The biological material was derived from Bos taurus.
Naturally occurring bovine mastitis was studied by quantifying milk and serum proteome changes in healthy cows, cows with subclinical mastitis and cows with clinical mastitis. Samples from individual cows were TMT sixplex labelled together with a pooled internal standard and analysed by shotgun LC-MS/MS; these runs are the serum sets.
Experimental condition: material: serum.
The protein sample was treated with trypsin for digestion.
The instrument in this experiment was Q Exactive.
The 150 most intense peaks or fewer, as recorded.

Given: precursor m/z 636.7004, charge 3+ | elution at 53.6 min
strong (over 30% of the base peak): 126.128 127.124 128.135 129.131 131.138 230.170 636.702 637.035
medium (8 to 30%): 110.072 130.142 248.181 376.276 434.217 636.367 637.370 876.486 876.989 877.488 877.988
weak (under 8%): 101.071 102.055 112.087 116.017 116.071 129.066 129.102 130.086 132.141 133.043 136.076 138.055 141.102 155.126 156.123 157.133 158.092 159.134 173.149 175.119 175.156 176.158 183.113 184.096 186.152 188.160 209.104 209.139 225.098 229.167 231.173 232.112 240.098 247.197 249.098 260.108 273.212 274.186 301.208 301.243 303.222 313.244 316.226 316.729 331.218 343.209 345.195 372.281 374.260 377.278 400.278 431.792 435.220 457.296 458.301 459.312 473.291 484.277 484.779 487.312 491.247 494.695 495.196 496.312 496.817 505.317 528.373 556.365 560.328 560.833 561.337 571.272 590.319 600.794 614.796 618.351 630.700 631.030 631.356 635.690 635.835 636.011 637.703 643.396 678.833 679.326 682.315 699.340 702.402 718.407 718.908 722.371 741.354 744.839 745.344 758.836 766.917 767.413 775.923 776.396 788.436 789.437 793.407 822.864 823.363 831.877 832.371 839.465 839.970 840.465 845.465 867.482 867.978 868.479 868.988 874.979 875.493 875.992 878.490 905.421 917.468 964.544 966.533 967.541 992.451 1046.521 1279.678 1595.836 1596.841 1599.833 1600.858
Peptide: K(tmt)DSLDEEK(tmt)EK(tmt) (confidence 98%)
Precursor mass error: -1.4 ppm
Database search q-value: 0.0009
Protein match: ferroxidase (CP, A0A3Q1NJB1)
Position in protein: 202-211
Species: Bos taurus
Neutral mass: 1907.079 Da
Fragment annotation: 376.276 = y1, 505.317 = y2, 431.792 = y3^2+, 496.312 = y4^2+, 560.833 = y5^2+, 618.351 = y6^2+, 718.407 = y8^2+, 775.923 = y9^2+, 473.291 = b2, 560.328 = b3, 788.436 = b5, 917.468 = b6, 1046.521 = b7, 702.402 = b8^2+, 766.917 = b9^2+, 487.312 = y2-H2O, 630.700 = precursor-H2O^3+, 636.702 = precursor^3+, 102.055 = E immonium, 230.170 = whole tag, 126.128 = reporter, 127.124 = reporter, 128.135 = reporter, 129.131 = reporter, 130.142 = reporter, 131.138 = reporter, 132.141 = reporter M+1, 231.173 = whole tag M+1, 377.278 = y1 M+1, 496.817 = y4^2+ M+1, 561.337 = y5^2+ M+1, 631.030 = precursor-H2O^3+ M+1, 637.035 = precursor^3+ M+1, 637.370 = precursor^3+ M+2, 637.703 = precursor^3+ M+3, 718.908 = y8^2+ M+1, 767.413 = b9^2+ M+1, 789.437 = b5 M+1